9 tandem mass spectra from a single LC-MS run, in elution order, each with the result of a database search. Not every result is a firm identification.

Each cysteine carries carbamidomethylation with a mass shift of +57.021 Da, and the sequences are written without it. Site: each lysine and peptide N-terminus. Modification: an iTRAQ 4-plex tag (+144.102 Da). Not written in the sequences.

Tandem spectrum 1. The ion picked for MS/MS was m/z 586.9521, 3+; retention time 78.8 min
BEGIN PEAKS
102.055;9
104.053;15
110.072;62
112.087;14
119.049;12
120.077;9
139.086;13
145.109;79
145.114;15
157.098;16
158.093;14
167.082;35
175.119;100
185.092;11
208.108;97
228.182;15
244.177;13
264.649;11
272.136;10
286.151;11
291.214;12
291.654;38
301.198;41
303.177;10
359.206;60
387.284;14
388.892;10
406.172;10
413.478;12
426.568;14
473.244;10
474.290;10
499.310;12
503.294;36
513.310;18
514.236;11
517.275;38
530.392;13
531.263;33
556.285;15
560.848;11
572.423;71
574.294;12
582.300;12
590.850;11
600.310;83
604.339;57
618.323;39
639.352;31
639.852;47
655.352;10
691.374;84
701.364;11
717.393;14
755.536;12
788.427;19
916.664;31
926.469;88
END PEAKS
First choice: VN(deam)GT(ph)TVSSPSTSLQR
Match probability: 0.80
Also possible: another sequence or form - 0.20
Peak assignments:
BEGIN PEAKS
102.055;9 (?)
104.053;15 (?)
110.072;62 (?)
112.087;14 (immonium R-NH3)
119.049;12 (?)
120.077;9 (?)
139.086;13 (?)
145.109;79 (whole tag)
145.114;15 (?)
157.098;16 (?)
158.093;14 (y1-NH3)
167.082;35 (?)
175.119;100 (y1)
185.092;11 (?)
208.108;97 (?)
228.182;15 (?)
244.177;13 (b1)
264.649;11 (?)
272.136;10 (?)
286.151;11 (y2-NH3)
291.214;12 (?)
291.654;38 (?)
301.198;41 (?)
303.177;10 (y2)
359.206;60 (b2)
387.284;14 (?)
388.892;10 (?)
406.172;10 (?)
413.478;12 (?)
426.568;14 (?)
473.244;10 (?)
474.290;10 (?)
499.310;12 (?)
503.294;36 (y4)
513.310;18 (?)
514.236;11 (?)
517.275;38 (?)
530.392;13 (?)
531.263;33 (?)
556.285;15 (?)
560.848;11 (?)
572.423;71 (?)
574.294;12 (?)
582.300;12 (?)
590.850;11 (?)
600.310;83 (b5-H3PO4)
604.339;57 (y5)
618.323;39 (?)
639.352;31 (?)
639.852;47 (?)
655.352;10 (?)
691.374;84 (y6)
701.364;11 (?)
717.393;14 (?)
755.536;12 (?)
788.427;19 (y7)
916.664;31 (?)
926.469;88 (?)
END PEAKS

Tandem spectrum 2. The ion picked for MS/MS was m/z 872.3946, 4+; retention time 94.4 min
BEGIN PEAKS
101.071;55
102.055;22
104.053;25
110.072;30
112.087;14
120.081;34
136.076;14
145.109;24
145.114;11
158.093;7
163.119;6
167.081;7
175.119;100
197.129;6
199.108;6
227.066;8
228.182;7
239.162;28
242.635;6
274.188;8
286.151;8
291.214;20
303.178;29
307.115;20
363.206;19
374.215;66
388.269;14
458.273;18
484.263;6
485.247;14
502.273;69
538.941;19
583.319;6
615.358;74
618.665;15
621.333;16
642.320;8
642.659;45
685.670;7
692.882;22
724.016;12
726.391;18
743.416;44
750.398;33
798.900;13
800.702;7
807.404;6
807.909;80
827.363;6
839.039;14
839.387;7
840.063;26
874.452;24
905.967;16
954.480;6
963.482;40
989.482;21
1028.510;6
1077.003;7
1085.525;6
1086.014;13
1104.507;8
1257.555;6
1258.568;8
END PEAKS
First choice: TQWKRPSPDDDLT(ph)DEDNDDMQLQAQR at M+1
Match probability: 0.95
Also possible: none
Chemical formula: C135[13C]6H222N41[15N]2O56PS | Theoretical neutral mass: 3484.5446 Da | Cleavages seen: 12 of 25 | Stretches of unproven order: T1-Q2, W3-D9, L12-N17, Q23-A24
Peak assignments:
BEGIN PEAKS
101.071;55 (immonium Q)
102.055;22 (immonium E)
104.053;25 (immonium M)
110.072;30 (?)
112.087;14 (immonium R-NH3)
120.081;34 (?)
136.076;14 (?)
145.109;24 (whole tag)
145.114;11 (?)
158.093;7 (y1-NH3)
163.119;6 (?)
167.081;7 (?)
175.119;100 (y1)
197.129;6 (?)
199.108;6 (?)
227.066;8 (?)
228.182;7 (?)
239.162;28 (?)
242.635;6 (?)
274.188;8 (?)
286.151;8 (y2-NH3)
291.214;20 (?)
303.178;29 (y2)
307.115;20 (?)
363.206;19 (?)
374.215;66 (b2)
388.269;14 (?)
458.273;18 (?)
484.263;6 (y4-H2O)
485.247;14 (y4-NH3)
502.273;69 (y4)
538.941;19 (b11³⁺)
583.319;6 (?)
615.358;74 (y5)
618.665;15 (?)
621.333;16 (?)
642.320;8 (?)
642.659;45 (?)
685.670;7 (?)
692.882;22 (b9²⁺)
724.016;12 (?)
726.391;18 (y6-NH3)
743.416;44 (y6)
750.398;33 (b10²⁺)
798.900;13 (b11-H2O²⁺)
800.702;7 (?)
807.404;6 (?)
807.909;80 (b11²⁺)
827.363;6 (?)
839.039;14 (?)
839.387;7 (?)
840.063;26 (?)
874.452;24 (y7)
905.967;16 (b13-H3PO4²⁺)
954.480;6 (?)
963.482;40 (b14-H3PO4²⁺)
989.482;21 (y8)
1028.510;6 (?)
1077.003;7 (?)
1085.525;6 (b16-H3PO4²⁺)
1086.014;13 (?)
1104.507;8 (y9)
1257.555;6 (b19-H3PO4²⁺)
1258.568;8 (?)
END PEAKS

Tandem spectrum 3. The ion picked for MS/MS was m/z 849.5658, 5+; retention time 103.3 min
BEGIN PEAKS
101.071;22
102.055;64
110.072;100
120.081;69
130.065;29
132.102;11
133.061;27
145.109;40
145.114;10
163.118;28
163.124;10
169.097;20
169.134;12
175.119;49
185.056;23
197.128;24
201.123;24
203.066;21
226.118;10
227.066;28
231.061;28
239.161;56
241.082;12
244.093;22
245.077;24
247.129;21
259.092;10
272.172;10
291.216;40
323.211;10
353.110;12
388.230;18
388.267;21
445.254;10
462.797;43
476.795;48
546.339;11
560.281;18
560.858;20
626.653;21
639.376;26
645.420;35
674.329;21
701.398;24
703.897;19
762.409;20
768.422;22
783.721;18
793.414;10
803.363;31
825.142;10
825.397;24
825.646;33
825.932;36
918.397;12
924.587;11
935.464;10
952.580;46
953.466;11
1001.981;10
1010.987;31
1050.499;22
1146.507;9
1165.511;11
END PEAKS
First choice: LKDLGHPVEEEDES(ph)GDQEDDDDEIDDGDKDQDI at M+2
Match probability: 0.85
Also possible: another sequence or form - 0.15
Chemical formula: C161[13C]9H262N42[15N]3O79P | Theoretical neutral mass: 4240.7818 Da | Cleavages seen: 9 of 32 | Stretches of unproven order: L1-D3, L4-H6, P7-E9, E13-D28, K29-Q31
Peak assignments:
BEGIN PEAKS
101.071;22 (immonium Q)
102.055;64 (immonium E)
110.072;100 (immonium H)
120.081;69 (?)
130.065;29 (?)
132.102;11 (y1)
133.061;27 (?)
145.109;40 (whole tag)
145.114;10 (?)
163.118;28 (?)
163.124;10 (?)
169.097;20 (?)
169.134;12 (?)
175.119;49 (?)
185.056;23 (?)
197.128;24 (?)
201.123;24 (?)
203.066;21 (?)
226.118;10 (?)
227.066;28 (?)
231.061;28 (?)
239.161;56 (?)
241.082;12 (?)
244.093;22 (?)
245.077;24 (?)
247.129;21 (y2)
259.092;10 (?)
272.172;10 (?)
291.216;40 (?)
323.211;10 (b3²⁺)
353.110;12 (?)
388.230;18 (?)
388.267;21 (?)
445.254;10 (int GDK)
462.797;43 (?)
476.795;48 (b6²⁺)
546.339;11 (?)
560.281;18 (int DGDK)
560.858;20 (?)
626.653;21 (?)
639.376;26 (b9²⁺)
645.420;35 (b3)
674.329;21 (?)
701.398;24 (?)
703.897;19 (b10²⁺)
762.409;20 (y5)
768.422;22 (b11²⁺)
783.721;18 (?)
793.414;10 (?)
803.363;31 (?)
825.142;10 (?)
825.397;24 (?)
825.646;33 (?)
825.932;36 (b12²⁺)
918.397;12 (?)
924.587;11 (a6)
935.464;10 (?)
952.580;46 (b6)
953.466;11 (b15-H3PO4²⁺)
1001.981;10 (?)
1010.987;31 (b16-H3PO4²⁺)
1050.499;22 (?)
1146.507;9 (y9-H2O)
1165.511;11 (?)
END PEAKS

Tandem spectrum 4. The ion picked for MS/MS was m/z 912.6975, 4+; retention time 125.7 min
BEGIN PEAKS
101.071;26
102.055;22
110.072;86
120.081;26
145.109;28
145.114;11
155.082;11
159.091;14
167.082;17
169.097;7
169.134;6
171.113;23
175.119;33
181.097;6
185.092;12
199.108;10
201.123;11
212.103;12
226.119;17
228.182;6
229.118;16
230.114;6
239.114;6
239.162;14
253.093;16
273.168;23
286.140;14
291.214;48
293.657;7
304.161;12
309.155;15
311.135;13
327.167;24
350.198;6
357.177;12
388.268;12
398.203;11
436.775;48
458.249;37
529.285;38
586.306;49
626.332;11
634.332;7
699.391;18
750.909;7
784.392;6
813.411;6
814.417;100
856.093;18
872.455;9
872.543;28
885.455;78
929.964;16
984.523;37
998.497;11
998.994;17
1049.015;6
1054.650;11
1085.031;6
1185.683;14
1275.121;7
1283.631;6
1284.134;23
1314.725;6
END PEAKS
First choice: QGQAGLDAVPTQAATHDNEWEMLS(ph)PQLSRK at M+1
Match probability: 0.99
Also possible: none
Chemical formula: C147[13C]6H245N44[15N]2O53PS | Theoretical neutral mass: 3645.7490 Da | Cleavages seen: 10 of 29 | Stretches of unproven order: G2-Q3, P10-S24, P25-R29
Peak assignments:
BEGIN PEAKS
101.071;26 (immonium Q)
102.055;22 (immonium E)
110.072;86 (immonium H)
120.081;26 (?)
145.109;28 (whole tag)
145.114;11 (?)
155.082;11 (?)
159.091;14 (immonium W)
167.082;17 (?)
169.097;7 (?)
169.134;6 (?)
171.113;23 (int GL)
175.119;33 (?)
181.097;6 (int PT-H2O)
185.092;12 (?)
199.108;10 (int PT)
201.123;11 (int LS)
212.103;12 (int TQ-H2O)
226.119;17 (int PQ)
228.182;6 (?)
229.118;16 (int LD)
230.114;6 (int TQ)
239.114;6 (int TH)
239.162;14 (?)
253.093;16 (int HD)
273.168;23 (b1)
286.140;14 (int GLD)
291.214;48 (y1)
293.657;7 (?)
304.161;12 (?)
309.155;15 (int PTQ-H2O)
311.135;13 (?)
327.167;24 (int PTQ)
350.198;6 (?)
357.177;12 (int AGLD)
388.268;12 (?)
398.203;11 (int PTQA)
436.775;48 (y6²⁺)
458.249;37 (b3)
529.285;38 (b4)
586.306;49 (b5)
626.332;11 (?)
634.332;7 (?)
699.391;18 (b6)
750.909;7 (y11-H3PO4²⁺)
784.392;6 (?)
813.411;6 (?)
814.417;100 (b7)
856.093;18 (?)
872.455;9 (y13-H3PO4²⁺)
872.543;28 (y6)
885.455;78 (b8)
929.964;16 (y14-H3PO4²⁺)
984.523;37 (b9)
998.497;11 (y15-H3PO4²⁺)
998.994;17 (y15-H3PO4²⁺+i)
1049.015;6 (y16-H3PO4²⁺)
1054.650;11 (y8-H3PO4)
1085.031;6 (?)
1185.683;14 (y9-H3PO4)
1275.121;7 (?)
1283.631;6 (?)
1284.134;23 (?)
1314.725;6 (y10-H3PO4)
END PEAKS

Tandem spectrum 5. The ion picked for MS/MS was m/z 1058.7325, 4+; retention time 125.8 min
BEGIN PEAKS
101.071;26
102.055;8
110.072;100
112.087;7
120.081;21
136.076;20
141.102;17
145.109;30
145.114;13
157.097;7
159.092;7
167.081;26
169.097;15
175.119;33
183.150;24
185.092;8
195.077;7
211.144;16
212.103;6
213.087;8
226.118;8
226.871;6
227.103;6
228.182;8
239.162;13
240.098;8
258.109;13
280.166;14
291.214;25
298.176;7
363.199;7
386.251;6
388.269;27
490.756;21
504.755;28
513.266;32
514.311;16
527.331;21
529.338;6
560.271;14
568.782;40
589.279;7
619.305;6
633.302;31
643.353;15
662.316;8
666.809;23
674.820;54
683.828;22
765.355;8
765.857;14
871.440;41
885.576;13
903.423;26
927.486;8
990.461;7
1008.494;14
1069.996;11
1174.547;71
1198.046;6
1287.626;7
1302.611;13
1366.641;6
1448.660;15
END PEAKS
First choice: LQQENNHQETYPLS(ph)VSPVENN(deam)HCLPSSPWQESTR at M+1
Match probability: 0.25
Also possible: LQQENNHQETYPLSVS(ph)PVENNHCLPSSPWQESTR at M+2 - 0.25; LQQENNHQETYPLS(ph)VSPVEN(deam)NHCLPSSPWQESTR at M+1 - 0.25; LQQENNHQETYPLS(ph)VSPVENNHCLPSSPWQESTR at M+2 - 0.05; another sequence or form - 0.20
Peak assignments (best match):
BEGIN PEAKS
101.071;26 (immonium Q)
102.055;8 (immonium E)
110.072;100 (immonium H)
112.087;7 (immonium R-NH3)
120.081;21 (?)
136.076;20 (immonium Y)
141.102;17 (?)
145.109;30 (whole tag)
145.114;13 (?)
157.097;7 (int SP-CO)
159.092;7 (immonium W)
167.081;26 (int SP-H2O)
169.097;15 (?)
175.119;33 (y1)
183.150;24 (int PL-CO)
185.092;8 (int SP)
195.077;7 (?)
211.144;16 (int PL)
212.103;6 (?)
213.087;8 (?)
226.118;8 (?)
226.871;6 (?)
227.103;6 (?)
228.182;8 (?)
239.162;13 (?)
240.098;8 (int QE-H2O)
258.109;13 (int QE)
280.166;14 (int LPS-H2O)
291.214;25 (?)
298.176;7 (int LPS)
363.199;7 (y3)
386.251;6 (b2)
388.269;27 (?)
490.756;21 (?)
504.755;28 (b7²⁺)
513.266;32 (?)
514.311;16 (b3)
527.331;21 (?)
529.338;6 (?)
560.271;14 (b8-NH3²⁺)
568.782;40 (b8²⁺)
589.279;7 (?)
619.305;6 (?)
633.302;31 (b9²⁺)
643.353;15 (b4)
662.316;8 (?)
666.809;23 (?)
674.820;54 (b10-H2O²⁺)
683.828;22 (b10²⁺)
765.355;8 (b11²⁺)
765.857;14 (b11²⁺+i)
871.440;41 (b6)
885.576;13 (?)
903.423;26 (y7)
927.486;8 (?)
990.461;7 (y8)
1008.494;14 (b7)
1069.996;11 (y18²⁺)
1174.547;71 (y10)
1198.046;6 (?)
1287.626;7 (y11)
1302.611;13 (y23-H3PO4²⁺)
1366.641;6 (b10)
1448.660;15 (?)
END PEAKS

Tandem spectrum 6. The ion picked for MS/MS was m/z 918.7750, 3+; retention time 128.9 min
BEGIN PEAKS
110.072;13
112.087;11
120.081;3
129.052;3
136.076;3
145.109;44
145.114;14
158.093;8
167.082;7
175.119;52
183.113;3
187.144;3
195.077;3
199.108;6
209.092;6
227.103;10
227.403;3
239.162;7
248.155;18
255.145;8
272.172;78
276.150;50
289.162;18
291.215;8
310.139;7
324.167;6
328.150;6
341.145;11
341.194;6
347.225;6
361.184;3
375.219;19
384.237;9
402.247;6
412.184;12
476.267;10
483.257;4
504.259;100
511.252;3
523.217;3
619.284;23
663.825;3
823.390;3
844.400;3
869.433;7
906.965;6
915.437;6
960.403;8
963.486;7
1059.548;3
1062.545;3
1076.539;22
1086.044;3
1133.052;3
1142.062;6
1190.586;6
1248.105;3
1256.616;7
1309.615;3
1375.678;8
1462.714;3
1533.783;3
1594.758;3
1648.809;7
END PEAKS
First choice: MVEPENAVTITPLRPEDDYS(ph)PR at M+1
Match probability: 0.85
Also possible: another sequence or form - 0.15
Chemical formula: C113[13C]3H186N30[15N]O42PS | Theoretical neutral mass: 2752.2901 Da | Cleavages seen: 8 of 21 | Stretches of unproven order: P4-N6, V8-D18, Y19-S20
Peak assignments:
BEGIN PEAKS
110.072;13 (?)
112.087;11 (immonium R-NH3)
120.081;3 (?)
129.052;3 (?)
136.076;3 (immonium Y)
145.109;44 (whole tag)
145.114;14 (?)
158.093;8 (y1-NH3)
167.082;7 (?)
175.119;52 (y1)
183.113;3 (?)
187.144;3 (?)
195.077;3 (?)
199.108;6 (int TP)
209.092;6 (int EP-H2O)
227.103;10 (int EP)
227.403;3 (?)
239.162;7 (?)
248.155;18 (a1)
255.145;8 (y2-NH3)
272.172;78 (y2)
276.150;50 (b1)
289.162;18 (?)
291.215;8 (?)
310.139;7 (?)
324.167;6 (?)
328.150;6 (?)
341.145;11 (int PEN)
341.194;6 (y3-H3PO4)
347.225;6 (a2)
361.184;3 (?)
375.219;19 (b2)
384.237;9 (?)
402.247;6 (?)
412.184;12 (int PENA)
476.267;10 (a3)
483.257;4 (?)
504.259;100 (b3)
511.252;3 (int PENAV)
523.217;3 (?)
619.284;23 (y5-H3PO4)
663.825;3 (y11-H3PO4²⁺)
823.390;3 (?)
844.400;3 (b6)
869.433;7 (?)
906.965;6 (?)
915.437;6 (b7)
960.403;8 (y8-H3PO4)
963.486;7 (y17-H3PO4²⁺)
1059.548;3 (?)
1062.545;3 (?)
1076.539;22 (b18²⁺)
1086.044;3 (?)
1133.052;3 (?)
1142.062;6 (?)
1190.586;6 (y21-H3PO4²⁺)
1248.105;3 (?)
1256.616;7 (?)
1309.615;3 (?)
1375.678;8 (?)
1462.714;3 (?)
1533.783;3 (?)
1594.758;3 (?)
1648.809;7 (?)
END PEAKS

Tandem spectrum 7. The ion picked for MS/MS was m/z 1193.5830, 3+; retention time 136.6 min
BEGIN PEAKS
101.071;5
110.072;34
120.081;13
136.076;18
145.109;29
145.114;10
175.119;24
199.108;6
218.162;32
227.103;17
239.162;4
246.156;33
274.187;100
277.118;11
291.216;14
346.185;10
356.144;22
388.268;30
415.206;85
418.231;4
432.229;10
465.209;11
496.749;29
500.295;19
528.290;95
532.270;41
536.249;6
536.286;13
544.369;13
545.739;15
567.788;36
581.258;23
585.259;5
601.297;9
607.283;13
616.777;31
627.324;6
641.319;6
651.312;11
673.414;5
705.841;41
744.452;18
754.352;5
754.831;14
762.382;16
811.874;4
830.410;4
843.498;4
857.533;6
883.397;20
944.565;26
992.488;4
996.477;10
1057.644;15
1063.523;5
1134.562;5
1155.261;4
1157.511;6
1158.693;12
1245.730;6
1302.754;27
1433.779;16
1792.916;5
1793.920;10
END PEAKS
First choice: S(ph)NSIPTHEAAFELYSGSQMGSTLSLAERPK at M+2
Match probability: 0.60
Also possible: SNS(ph)IPTHEAAFELYSGSQMGSTLSLAERPK at M+2 - 0.35
The peaks do not settle the modification site.
Peak assignments (best match):
BEGIN PEAKS
101.071;5 (immonium Q)
110.072;34 (immonium H)
120.081;13 (immonium F)
136.076;18 (immonium Y)
145.109;29 (whole tag)
145.114;10 (?)
175.119;24 (?)
199.108;6 (int PT)
218.162;32 (?)
227.103;17 (?)
239.162;4 (?)
246.156;33 (?)
274.187;100 (y1-NH3)
277.118;11 (int FE)
291.216;14 (y1)
346.185;10 (?)
356.144;22 (?)
388.268;30 (y2)
415.206;85 (b3-H3PO4)
418.231;4 (?)
432.229;10 (b7-H3PO4²⁺)
465.209;11 (int PTHE)
496.749;29 (b8-H3PO4²⁺)
500.295;19 (?)
528.290;95 (b4-H3PO4)
532.270;41 (b9-H3PO4²⁺)
536.249;6 (int PTHEA)
536.286;13 (?)
544.369;13 (y3)
545.739;15 (b8²⁺)
567.788;36 (b10-H3PO4²⁺)
581.258;23 (b9²⁺)
585.259;5 (?)
601.297;9 (?)
607.283;13 (int PTHEAA)
616.777;31 (b10²⁺)
627.324;6 (?)
641.319;6 (b11-H3PO4²⁺)
651.312;11 (?)
673.414;5 (y4)
705.841;41 (b12-H3PO4²⁺)
744.452;18 (y5)
754.352;5 (?)
754.831;14 (b12²⁺)
762.382;16 (b13-H3PO4²⁺)
811.874;4 (?)
830.410;4 (?)
843.498;4 (?)
857.533;6 (y6)
883.397;20 (?)
944.565;26 (y7)
992.488;4 (b8-H3PO4)
996.477;10 (?)
1057.644;15 (y8)
1063.523;5 (b9-H3PO4)
1134.562;5 (b10-H3PO4)
1155.261;4 (?)
1157.511;6 (b20-H2O²⁺)
1158.693;12 (y9)
1245.730;6 (y10)
1302.754;27 (y11)
1433.779;16 (y12)
1792.916;5 (?)
1793.920;10 (?)
END PEAKS

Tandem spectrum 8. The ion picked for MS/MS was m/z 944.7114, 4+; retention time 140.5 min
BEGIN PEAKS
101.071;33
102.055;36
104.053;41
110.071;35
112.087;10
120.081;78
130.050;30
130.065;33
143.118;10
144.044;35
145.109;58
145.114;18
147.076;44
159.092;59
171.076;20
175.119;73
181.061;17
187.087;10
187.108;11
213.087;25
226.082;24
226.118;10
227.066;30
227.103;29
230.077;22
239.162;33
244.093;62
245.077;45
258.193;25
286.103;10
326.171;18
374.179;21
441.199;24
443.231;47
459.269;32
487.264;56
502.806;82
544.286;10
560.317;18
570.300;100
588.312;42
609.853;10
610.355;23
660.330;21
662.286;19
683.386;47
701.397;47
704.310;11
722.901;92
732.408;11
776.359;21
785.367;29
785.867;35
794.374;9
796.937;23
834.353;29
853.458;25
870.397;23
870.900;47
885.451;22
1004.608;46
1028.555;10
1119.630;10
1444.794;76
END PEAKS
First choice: ISAEDRS(ph)PENTSSSVAVDNFPEVDKAMLIER at M+1
Match probability: 0.85
Also possible: another sequence or form - 0.15
Chemical formula: C151[13C]6H257N42[15N]2O59PS | Theoretical neutral mass: 3773.8063 Da | Cleavages seen: 10 of 30 | Stretches of unproven order: S2-D5, R6-N10, T11-D18, N19-F20, P21-E22, A26-E30
Peak assignments:
BEGIN PEAKS
101.071;33 (?)
102.055;36 (immonium E)
104.053;41 (immonium M)
110.071;35 (?)
112.087;10 (immonium R-NH3)
120.081;78 (immonium F)
130.050;30 (?)
130.065;33 (?)
143.118;10 (?)
144.044;35 (?)
145.109;58 (whole tag)
145.114;18 (?)
147.076;44 (?)
159.092;59 (?)
171.076;20 (?)
175.119;73 (y1)
181.061;17 (?)
187.087;10 (?)
187.108;11 (?)
213.087;25 (?)
226.082;24 (?)
226.118;10 (?)
227.066;30 (?)
227.103;29 (?)
230.077;22 (?)
239.162;33 (?)
244.093;62 (?)
245.077;45 (?)
258.193;25 (b1)
286.103;10 (?)
326.171;18 (int PEV)
374.179;21 (?)
441.199;24 (int PEVD)
443.231;47 (b7-H3PO4²⁺)
459.269;32 (int DKA)
487.264;56 (?)
502.806;82 (y7²⁺)
544.286;10 (?)
560.317;18 (y8²⁺)
570.300;100 (?)
588.312;42 (?)
609.853;10 (y9²⁺)
610.355;23 (y9²⁺+i)
660.330;21 (b5)
662.286;19 (b10²⁺)
683.386;47 (?)
701.397;47 (?)
704.310;11 (?)
722.901;92 (y11²⁺)
732.408;11 (y6)
776.359;21 (?)
785.367;29 (?)
785.867;35 (?)
794.374;9 (b14-H3PO4²⁺)
796.937;23 (?)
834.353;29 (b14-H2O²⁺)
853.458;25 (y13²⁺)
870.397;23 (?)
870.900;47 (?)
885.451;22 (b7-H3PO4)
1004.608;46 (y7)
1028.555;10 (?)
1119.630;10 (y8)
1444.794;76 (y11)
END PEAKS

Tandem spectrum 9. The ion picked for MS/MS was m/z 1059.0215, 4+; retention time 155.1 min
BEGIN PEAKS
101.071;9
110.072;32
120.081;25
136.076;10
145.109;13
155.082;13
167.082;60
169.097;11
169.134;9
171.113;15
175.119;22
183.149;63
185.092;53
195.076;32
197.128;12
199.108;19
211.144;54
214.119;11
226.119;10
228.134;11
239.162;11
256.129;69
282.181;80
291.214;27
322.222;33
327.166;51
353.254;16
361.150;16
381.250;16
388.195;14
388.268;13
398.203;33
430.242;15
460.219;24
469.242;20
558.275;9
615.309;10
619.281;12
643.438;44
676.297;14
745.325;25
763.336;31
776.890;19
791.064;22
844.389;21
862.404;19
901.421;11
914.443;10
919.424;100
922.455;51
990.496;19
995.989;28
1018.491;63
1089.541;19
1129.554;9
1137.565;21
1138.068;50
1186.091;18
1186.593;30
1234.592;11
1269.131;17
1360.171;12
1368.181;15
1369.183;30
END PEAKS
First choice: ENSGSGSVGVPIAVPTPS(ph)PPSVFPGHPVQFYSMNRPASR at M+2
Match probability: 0.80
Also possible: ENSGSGSVGVPIAVPT(ph)PSPPSVFPGHPVQFYSMNRPASR at M+2 - 0.10
The peaks do not settle the modification site.
Peak assignments (best match):
BEGIN PEAKS
101.071;9 (immonium Q)
110.072;32 (immonium H)
120.081;25 (immonium F)
136.076;10 (immonium Y)
145.109;13 (whole tag)
155.082;13 (?)
167.082;60 (?)
169.097;11 (?)
169.134;9 (?)
171.113;15 (?)
175.119;22 (y1)
183.149;63 (?)
185.092;53 (?)
195.076;32 (?)
197.128;12 (?)
199.108;19 (?)
211.144;54 (?)
214.119;11 (?)
226.119;10 (?)
228.134;11 (?)
239.162;11 (?)
256.129;69 (int PAS)
282.181;80 (int PIA)
291.214;27 (?)
322.222;33 (?)
327.166;51 (?)
353.254;16 (?)
361.150;16 (?)
381.250;16 (int VPIA)
388.195;14 (b2)
388.268;13 (?)
398.203;33 (?)
430.242;15 (y4)
460.219;24 (?)
469.242;20 (?)
558.275;9 (?)
615.309;10 (y16³⁺)
619.281;12 (b5)
643.438;44 (?)
676.297;14 (b6)
745.325;25 (b7-H2O)
763.336;31 (b7)
776.890;19 (y13²⁺)
791.064;22 (y21³⁺)
844.389;21 (b8-H2O)
862.404;19 (b8)
901.421;11 (b9-H2O)
914.443;10 (?)
919.424;100 (b9)
922.455;51 (y16²⁺)
990.496;19 (a10)
995.989;28 (y17²⁺)
1018.491;63 (b10)
1089.541;19 (?)
1129.554;9 (?)
1137.565;21 (y20²⁺)
1138.068;50 (y20²⁺+i)
1186.091;18 (y21²⁺)
1186.593;30 (y21²⁺+i)
1234.592;11 (?)
1269.131;17 (y23-H3PO4²⁺)
1360.171;12 (?)
1368.181;15 (y25-H3PO4²⁺)
1369.183;30 (?)
END PEAKS

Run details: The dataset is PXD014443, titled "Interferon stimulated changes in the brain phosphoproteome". Sampled organism(s): Mus musculus. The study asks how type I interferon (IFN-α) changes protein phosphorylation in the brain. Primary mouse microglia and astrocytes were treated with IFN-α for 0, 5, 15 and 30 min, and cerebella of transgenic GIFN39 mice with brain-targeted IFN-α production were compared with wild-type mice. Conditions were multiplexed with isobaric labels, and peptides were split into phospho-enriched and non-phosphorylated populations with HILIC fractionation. Recorded for this sample: material: primary astrocytes; extract: singly phosphorylated peptides; fraction: 2. Protein digestion was performed with trypsin. Instrument used: Q Exactive.